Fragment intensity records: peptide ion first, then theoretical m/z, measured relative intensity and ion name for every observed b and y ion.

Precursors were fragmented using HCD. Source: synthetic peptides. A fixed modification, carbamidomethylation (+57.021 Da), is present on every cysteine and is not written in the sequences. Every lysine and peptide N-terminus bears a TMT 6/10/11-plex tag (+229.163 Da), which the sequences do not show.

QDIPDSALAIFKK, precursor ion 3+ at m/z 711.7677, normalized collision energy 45
mz:1335.8765, int:2.00, id:y8;
mz:1177.8073, int:3.00, id:y6;
mz:1140.6099, int:5.00, id:b9;
mz:1069.5728, int:4.00, id:b8;
mz:1064.7233, int:6.00, id:y5;
mz:993.6861, int:5.00, id:y4;
mz:956.4886, int:13.00, id:b7;
mz:885.4515, int:7.00, id:b6;
mz:880.6021, int:13.00, id:y3;
mz:798.4195, int:14.00, id:b5;
mz:774.4817, int:4.00, id:y10^2+;
mz:733.5336, int:10.00, id:y2;
mz:683.3926, int:2.00, id:b4;
mz:586.3398, int:35.01, id:b3;
mz:532.8652, int:3.00, id:y5^2+;
mz:473.2557, int:100.00, id:b2;
mz:440.8047, int:2.00, id:y3^2+;
mz:376.2757, int:32.01, id:y1;
mz:358.2288, int:15.00, id:b1;
mz:120.0811, int:7.00, id:immonium F

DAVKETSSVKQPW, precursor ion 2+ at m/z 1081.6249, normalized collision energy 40
mz:1375.7833, int:30.00, id:b9;
mz:1276.7148, int:34.01, id:b8;
mz:1189.6829, int:26.00, id:b7;
mz:1161.6465, int:27.00, id:y8;
mz:1102.6509, int:22.00, id:b6;
mz:1001.6031, int:54.00, id:b5;
mz:973.5668, int:20.00, id:y6;
mz:931.0535, int:89.01, id:b11^2+;
mz:909.5299, int:37.01, id:y12^2+;
mz:886.5348, int:20.00, id:y5;
mz:872.5605, int:62.01, id:b4;
mz:867.0242, int:91.02, id:b10^2+;
mz:787.4664, int:36.01, id:y4;
mz:638.8611, int:21.00, id:b8^2+;
mz:551.8290, int:13.00, id:b6^2+;
mz:515.3027, int:73.00, id:b3;
mz:416.2343, int:91.02, id:b2;
mz:345.1971, int:100.00, id:b1;
mz:302.1499, int:64.01, id:y2;
mz:205.0972, int:24.00, id:y1

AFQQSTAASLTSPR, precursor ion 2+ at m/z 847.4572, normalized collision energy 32
mz:1422.7427, int:9.00, id:b12;
mz:1393.7070, int:72.02, id:y13;
mz:1335.7106, int:17.00, id:b11;
mz:1246.6385, int:50.00, id:y12;
mz:1234.6630, int:15.00, id:b10;
mz:1121.5789, int:27.00, id:b9;
mz:1118.5801, int:52.98, id:y11;
mz:1034.5469, int:35.01, id:b8;
mz:990.5214, int:52.00, id:y10;
mz:963.5097, int:26.00, id:b7;
mz:903.4894, int:28.00, id:y9;
mz:892.4726, int:24.00, id:b6;
mz:802.4418, int:23.00, id:y8;
mz:791.4249, int:25.00, id:b5;
mz:731.4046, int:21.00, id:y7;
mz:704.3929, int:40.99, id:b4;
mz:660.3675, int:18.01, id:y6;
mz:576.3343, int:58.98, id:b3;
mz:573.3355, int:9.00, id:y5;
mz:460.2514, int:17.00, id:y4;
mz:448.2757, int:66.99, id:b2;
mz:359.2037, int:15.00, id:y3;
mz:301.2073, int:100.00, id:b1;
mz:272.1717, int:32.01, id:y2;
mz:175.1190, int:17.00, id:y1

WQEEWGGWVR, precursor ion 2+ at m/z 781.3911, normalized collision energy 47
mz:1387.6632, int:3.00, id:b9;
mz:1146.5327, int:3.00, id:y9;
mz:1102.5155, int:9.00, id:b7;
mz:1045.4940, int:11.00, id:b6;
mz:1018.4741, int:3.00, id:y8;
mz:988.4726, int:4.00, id:b5;
mz:889.4315, int:11.00, id:y7;
mz:802.3933, int:41.99, id:b4;
mz:760.3889, int:21.00, id:y6;
mz:673.3507, int:39.99, id:b3;
mz:574.3096, int:15.00, id:y5;
mz:544.3081, int:36.01, id:b2;
mz:517.2881, int:8.00, id:y4;
mz:460.2667, int:6.00, id:y3;
mz:416.2495, int:56.01, id:b1;
mz:274.1874, int:13.00, id:y2;
mz:175.1190, int:100.00, id:y1

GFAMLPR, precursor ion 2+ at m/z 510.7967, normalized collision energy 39
mz:749.4218, int:37.99, id:b5;
mz:734.4018, int:7.00, id:y6;
mz:636.3377, int:100.00, id:b4;
mz:587.3334, int:9.00, id:y5;
mz:516.2963, int:7.00, id:y4;
mz:505.2972, int:60.99, id:b3;
mz:434.2601, int:14.00, id:b2;
mz:385.2558, int:5.00, id:y3;
mz:287.1917, int:10.00, id:b1;
mz:272.1717, int:24.00, id:y2;
mz:175.1190, int:29.00, id:y1

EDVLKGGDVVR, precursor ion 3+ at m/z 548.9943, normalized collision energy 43
mz:1072.6676, int:1.00, id:y8;
mz:735.9321, int:6.00, id:b10^2+;
mz:686.3922, int:18.01, id:b4;
mz:643.8851, int:6.00, id:y10^2+;
mz:636.8636, int:91.02, id:b8^2+;
mz:602.3256, int:11.00, id:y6;
mz:586.3716, int:15.00, id:y9^2+;
mz:579.3502, int:3.00, id:b7^2+;
mz:573.3082, int:17.00, id:b3;
mz:550.8394, int:2.00, id:b6^2+;
mz:545.3042, int:6.00, id:y5;
mz:536.8375, int:5.00, id:y8^2+;
mz:522.3287, int:10.00, id:b5^2+;
mz:488.2827, int:2.00, id:y4;
mz:480.2954, int:4.00, id:y7^2+;
mz:474.2397, int:50.98, id:b2;
mz:373.2558, int:66.99, id:y3;
mz:359.2128, int:15.00, id:b1;
mz:274.1874, int:7.00, id:y2;
mz:175.1190, int:100.00, id:y1

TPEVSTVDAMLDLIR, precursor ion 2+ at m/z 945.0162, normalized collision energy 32
mz:1558.8146, int:18.18, id:y14;
mz:1058.5568, int:18.18, id:b8;
mz:831.4757, int:36.35, id:y7;
mz:656.3817, int:9.09, id:b4;
mz:557.3132, int:18.18, id:b3;
mz:401.2871, int:36.35, id:y3;
mz:331.2179, int:100.00, id:b1;
mz:175.1190, int:18.18, id:y1